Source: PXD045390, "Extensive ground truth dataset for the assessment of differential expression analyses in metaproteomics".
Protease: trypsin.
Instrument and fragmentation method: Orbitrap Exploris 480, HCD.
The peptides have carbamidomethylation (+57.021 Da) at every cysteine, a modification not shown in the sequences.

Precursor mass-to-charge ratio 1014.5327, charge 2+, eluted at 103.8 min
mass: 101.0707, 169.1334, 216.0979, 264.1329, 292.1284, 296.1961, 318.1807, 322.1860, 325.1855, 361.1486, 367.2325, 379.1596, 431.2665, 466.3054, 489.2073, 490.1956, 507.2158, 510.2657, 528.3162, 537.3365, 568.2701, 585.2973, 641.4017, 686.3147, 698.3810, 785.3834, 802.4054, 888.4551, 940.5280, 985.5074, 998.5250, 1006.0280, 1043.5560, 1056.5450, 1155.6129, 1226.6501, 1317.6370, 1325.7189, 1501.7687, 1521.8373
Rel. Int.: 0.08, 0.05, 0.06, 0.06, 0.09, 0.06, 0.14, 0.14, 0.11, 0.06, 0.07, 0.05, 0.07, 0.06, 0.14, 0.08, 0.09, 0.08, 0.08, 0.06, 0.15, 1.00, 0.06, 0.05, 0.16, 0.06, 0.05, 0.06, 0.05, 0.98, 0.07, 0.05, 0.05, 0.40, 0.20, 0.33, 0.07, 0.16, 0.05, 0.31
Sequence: QYSQPVVAVAPPPSVADFR
Assignment confidence: 0.99
Alternatives: none found
Modified residues: none; Chemical formula: C93H142N24O27; Calculated mass: 2027.0476 Da; Matched intensity: 64%; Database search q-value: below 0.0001; Protein: Protein-glutamate methylesterase/protein-glutamine glutaminase 1 (cheB1, Q1MLG8); Residues: 133-151; Taxon: Rhizobium johnstonii; Stretches of unproven order: Q1-Y2, P5-V6, P12-D17, F18-R19
Fragment matches:
* 985.5074 = y9
* 1056.5450 = y10
* 1226.6501 = y12
* 1521.8373 = y15
* 1155.6129 = y11
* 1325.7189 = y13
* 322.1860 = y2
* 489.2073 = b4-H2O
* 325.1855 = int QPV
* 292.1284 = b2
* 507.2158 = b4
* 101.0707 = a1
* 490.1956 = b4-NH3
* 367.2325 = int PVVA
* 888.4551 = y8
* 785.3834 = b7-NH3
* 296.1961 = int PVV
* 361.1486 = b3-H2O
* 537.3365 = int PVVAVA
* 216.0979 = int SQ
* 264.1329 = a2
* 802.4054 = b7
* 1043.5560 = b10
* 379.1596 = b3
* 686.3147 = b6-NH3